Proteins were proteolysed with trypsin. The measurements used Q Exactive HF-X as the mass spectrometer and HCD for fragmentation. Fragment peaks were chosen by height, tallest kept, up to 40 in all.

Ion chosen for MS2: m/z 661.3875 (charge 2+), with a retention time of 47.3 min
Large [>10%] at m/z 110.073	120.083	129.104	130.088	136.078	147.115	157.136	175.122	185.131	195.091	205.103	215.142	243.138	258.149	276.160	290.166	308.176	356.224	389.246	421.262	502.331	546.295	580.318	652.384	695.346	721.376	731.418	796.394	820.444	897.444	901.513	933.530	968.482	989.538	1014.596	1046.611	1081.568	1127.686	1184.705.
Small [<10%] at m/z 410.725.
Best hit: HGLIADNVLLEK (very high)
PTMs: none
Calculated mass: 1320.7402 Da
Mass error: +15.3 ppm
Intensity explained: 61%
Neutral mass: 1320.760 Da
Peak annotations: y1 at 147.12; y2 at 276.16; y3 at 389.25; y4 at 502.33; y8 at 901.51; y9 at 1014.60; y10 at 1127.69; y11 at 1184.71; b2 at 195.09; b3 at 308.18; b4 at 421.26; b7 at 721.38; b8 at 820.44; b8++ at 410.73; b9 at 933.53; b10 at 1046.61; y1-H2O at 129.10; y1-NH3 at 130.09; y2-H2O at 258.15; b3-H2O at 290.17; precursor-H2O++ at 652.38; IA-CO internal at 157.14; IA internal at 185.13; H immonium at 110.07
Looks chimeric with: LELATTDEYIR, 2+, precursor 662.35. Ions: y1 at 175.12; b2 at 243.14; b3 at 356.22; y4 at 580.32; y5 at 695.35; y6 at 796.39; y7 at 897.44; y8 at 968.48; y9 at 1081.57